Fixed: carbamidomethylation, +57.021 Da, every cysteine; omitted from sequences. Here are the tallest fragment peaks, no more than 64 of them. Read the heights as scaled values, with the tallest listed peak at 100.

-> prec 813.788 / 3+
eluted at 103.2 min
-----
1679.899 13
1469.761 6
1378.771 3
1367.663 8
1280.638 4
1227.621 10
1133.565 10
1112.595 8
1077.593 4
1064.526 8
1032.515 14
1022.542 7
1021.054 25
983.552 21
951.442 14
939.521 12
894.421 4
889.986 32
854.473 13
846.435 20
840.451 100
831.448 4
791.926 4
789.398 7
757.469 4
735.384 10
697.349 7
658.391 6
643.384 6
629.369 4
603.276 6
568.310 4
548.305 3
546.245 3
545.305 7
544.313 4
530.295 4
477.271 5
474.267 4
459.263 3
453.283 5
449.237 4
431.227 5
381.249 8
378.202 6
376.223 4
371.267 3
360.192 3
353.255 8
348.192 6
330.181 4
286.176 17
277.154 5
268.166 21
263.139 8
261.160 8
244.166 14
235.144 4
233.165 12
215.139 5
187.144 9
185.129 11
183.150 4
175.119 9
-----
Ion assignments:
  175.119 y_1 +R
  474.267 y_4 +ALD
  545.305 y_5 +A
  658.391 y_6 +L
  983.552 y_9 +PEV
  1112.595 y_10 +E
  1227.621 y_11 +D
  1469.761 y_14 +GGK
  735.384 y_14++
  791.926 y_15++ +L
  1679.899 y_16 +P
  840.451 y_16++
  889.986 y_17++ +V
  939.521 y_18++ +V
  1021.054 y_19++ +Y
  1077.593 y_20++ +I
  185.129 b_2 +LA
  286.176 b_3 +T
  831.448 y_16-H2O++
  268.166 b_3-H2O
  381.249 b_4-H2O
  544.313 b_5-H2O
  643.384 b_6-H2O
  187.144 internal TI-CO
  215.139 internal TI
  235.144 internal YV-CO
  263.139 internal YV
  277.154 internal IY
  360.192 internal TIY-H2O
  376.223 internal IYV
  378.202 internal TIY
  449.237 internal ATIY
  453.283 internal PLGGK
  459.263 internal YVVP
  477.271 internal TIYV
  568.310 internal PLGGKD
Proposed sequence: LATIYVVPLGGKDEPEVLAALDR
Est. probability: 99%
Mods: none
Chemical formula: C111H183N27O34
Monoisotopic mass: 2438.3421 Da
Explained intensity: 66%
Backbone bonds with an ion: 15 of 22
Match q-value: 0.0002
From protein: Ribosome-binding factor A (rbfA, A0A3G8M6X0)
Location: 59-81

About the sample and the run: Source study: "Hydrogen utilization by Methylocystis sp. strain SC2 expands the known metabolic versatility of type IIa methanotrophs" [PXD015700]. Organism of origin: Methylocystis hydrogenophila. Sample details: strain: SC2; material: cells. Proteins were digested with trypsin. The mass spectrometer used for acquisition was Q Exactive.